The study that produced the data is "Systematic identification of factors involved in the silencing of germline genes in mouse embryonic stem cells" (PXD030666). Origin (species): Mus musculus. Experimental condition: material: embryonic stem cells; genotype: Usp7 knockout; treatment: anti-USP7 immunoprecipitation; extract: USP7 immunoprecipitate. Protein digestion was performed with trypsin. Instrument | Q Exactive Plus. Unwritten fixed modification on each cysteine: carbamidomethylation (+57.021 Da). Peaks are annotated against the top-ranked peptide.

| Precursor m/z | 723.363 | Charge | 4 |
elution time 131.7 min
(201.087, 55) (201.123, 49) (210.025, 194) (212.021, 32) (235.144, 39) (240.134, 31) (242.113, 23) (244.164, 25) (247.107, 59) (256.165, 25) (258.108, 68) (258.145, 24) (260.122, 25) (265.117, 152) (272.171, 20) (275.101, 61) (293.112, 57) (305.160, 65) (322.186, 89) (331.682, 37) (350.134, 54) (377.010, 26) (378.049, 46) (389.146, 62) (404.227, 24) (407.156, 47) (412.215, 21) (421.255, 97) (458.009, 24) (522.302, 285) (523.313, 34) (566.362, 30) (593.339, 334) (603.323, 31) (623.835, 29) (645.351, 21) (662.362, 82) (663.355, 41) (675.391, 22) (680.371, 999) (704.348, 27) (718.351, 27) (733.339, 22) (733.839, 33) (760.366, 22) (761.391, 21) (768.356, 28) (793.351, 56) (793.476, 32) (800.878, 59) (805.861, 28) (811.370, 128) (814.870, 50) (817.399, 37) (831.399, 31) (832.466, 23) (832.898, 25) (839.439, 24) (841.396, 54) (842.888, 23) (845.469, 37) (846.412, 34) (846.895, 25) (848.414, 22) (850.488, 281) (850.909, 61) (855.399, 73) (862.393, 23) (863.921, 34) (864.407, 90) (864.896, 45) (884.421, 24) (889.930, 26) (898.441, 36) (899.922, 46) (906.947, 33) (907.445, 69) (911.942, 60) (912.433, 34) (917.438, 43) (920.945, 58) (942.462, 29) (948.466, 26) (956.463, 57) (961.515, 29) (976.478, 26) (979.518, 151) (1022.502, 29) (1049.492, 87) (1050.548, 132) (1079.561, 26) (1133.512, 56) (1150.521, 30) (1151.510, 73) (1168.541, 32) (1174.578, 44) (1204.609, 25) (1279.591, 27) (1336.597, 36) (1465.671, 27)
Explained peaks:
y2 +FR: 322.186
y3 +V: 421.255
y4 +T: 522.302
y5 +A: 593.339
y6 +S: 680.371
y9 +EGI: 979.518
y10 +A: 1050.548
b2 +EY: 293.112
b3 +N: 407.156
b6 +FTR: 811.370
b9 +PNE: 1151.510
b10 +K: 1279.591
b12 +GE: 1465.671
b12²⁺: 733.339
b13²⁺ +Y: 814.870
b14²⁺ +V: 864.407
b15²⁺ +I: 920.945
b16²⁺ +A: 956.463
b18²⁺ +EG: 1049.492
y2-NH3: 305.160
y3-NH3: 404.227
y6-H2O: 662.362
y6-H2O²⁺: 331.682
y8-H2O: 832.466
y9-H2O: 961.515
b2-H2O: 275.101
b3-H2O: 389.146
b13-H2O²⁺: 805.861
b14-H2O²⁺: 855.399
b15-H2O²⁺: 911.942
b15-NH3²⁺: 912.433
a2: 265.117
internal AE: 201.087
internal IS: 201.123
internal EK-H2O: 240.134
internal SAT-H2O: 242.113
internal AEG: 258.108
internal EK: 258.145
internal SAT: 260.122
internal GEY: 350.134
b12²⁺ iso1: 733.839
Proposed sequence: EYNFTRPNEKGEYVIAEGISATVFR [0.99]
Mods: none
Calculated monoisotopic mass: 2889.4297 Da
Matched intensity: 62%
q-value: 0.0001
From protein: BTB/POZ domain-containing protein KCTD20 (Kctd20, Q8CDD8)
Location: 152-176
Taxon: Mus musculus
Precursor neutral mass: 2889.423 Da
Order not shown by the fragments: E1-Y2, F4-R6, P7-E9, G11-E12, E17-G18, F24-R25